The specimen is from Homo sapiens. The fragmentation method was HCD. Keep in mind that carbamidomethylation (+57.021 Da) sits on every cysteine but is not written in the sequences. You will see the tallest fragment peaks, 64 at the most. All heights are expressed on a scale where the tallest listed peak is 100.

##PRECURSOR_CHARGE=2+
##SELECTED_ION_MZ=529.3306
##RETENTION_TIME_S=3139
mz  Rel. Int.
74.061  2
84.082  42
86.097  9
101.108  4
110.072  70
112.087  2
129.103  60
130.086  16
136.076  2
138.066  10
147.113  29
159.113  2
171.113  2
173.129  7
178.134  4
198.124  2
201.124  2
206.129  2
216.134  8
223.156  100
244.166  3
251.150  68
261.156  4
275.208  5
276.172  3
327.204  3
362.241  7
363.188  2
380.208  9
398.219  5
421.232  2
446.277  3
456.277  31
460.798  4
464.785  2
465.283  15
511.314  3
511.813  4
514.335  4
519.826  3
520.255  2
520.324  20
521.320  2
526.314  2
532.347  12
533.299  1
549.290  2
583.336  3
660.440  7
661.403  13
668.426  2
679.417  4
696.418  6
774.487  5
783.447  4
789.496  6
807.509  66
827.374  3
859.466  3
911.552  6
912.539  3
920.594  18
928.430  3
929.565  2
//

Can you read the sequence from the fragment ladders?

Precursor m/z 529.3306 at 2+ works out to 1056.647 Da neutral mass.

Take water plus a proton (19.018) as the start and read the y series from the C-terminus:
y1 147.113: +128.095 = K
y2 275.208: +128.095 = K
y3 362.241: +87.033 = S
y5 532.347: +170.106 = perhaps A + V, or G + L/I (order unknown)
y6 660.440: +128.093 = K
y7 807.509: +147.069 = F
y8 920.594: +113.085 = L/I
From the last y ion to the intact peptide (MH+): 137.06 = H

b-ion ladder, read starting at the N-terminus, from a single proton (1.007):
b2 251.150: +250.143 = perhaps H + L/I (order unknown)
b3 398.219: +147.069 = F
b4 526.314: +128.095 = K
b5 583.336: +57.022 = G
b6 696.418: +113.082 = L/I
b7 783.447: +87.029 = S
b8 911.552: +128.105 = K
From the last b ion up to MH+ less water: 128.09 = K

The spectrum is assigned to HIFKGLSKK, calculated mass 1056.644 Da. Telling L from I takes more than these masses.

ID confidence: confident
Fragment annotation:
a2: 223.156
imm. H: 110.072
b2: 251.150
y7: 807.509
y1-H2O: 129.103
imm. K-NH3: 84.082
b8^2: 456.277
y1: 147.113
p-H2O^2: 520.324
y8: 920.594
y1-NH3: 130.086
y5: 532.347
b3-H2O: 380.208
imm. L/I: 86.097
internal-SK: 216.134
y6: 660.440
y3: 362.241
internal-LS-CO: 173.129
b8: 911.552
b6: 696.418
y7-H2O: 789.496
y2: 275.208
b3: 398.219
y5-H2O: 514.335
b7: 783.447
y8^2: 460.798
imm. K: 101.108
b5: 583.336
internal-FK: 276.172
internal-IFKG: 446.277
a6: 668.426
internal-SK-H2O: 198.124
b4: 526.314
internal-GL: 171.113
internal-LS: 201.124